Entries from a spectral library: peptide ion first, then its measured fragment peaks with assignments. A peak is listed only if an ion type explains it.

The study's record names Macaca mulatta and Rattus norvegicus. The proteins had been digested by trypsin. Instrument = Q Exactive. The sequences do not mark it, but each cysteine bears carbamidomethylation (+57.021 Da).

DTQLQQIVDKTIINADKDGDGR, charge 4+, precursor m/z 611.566
175.118	29	y1
189.086	41	a2
199.071	53	b2-H2O
217.081	34	b2
232.140	100	y2
327.129	28	b3-H2O
370.208	13	int(QLQ)
404.189	49	y4
519.215	56	y5
530.753	15	y10(2+)
647.310	43	y6
759.384	17	y14(2+)
762.343	34	y7
808.913	38	y15(2+)
833.376	15	y8
947.416	44	y9
1060.499	35	y10
Conf.: 99%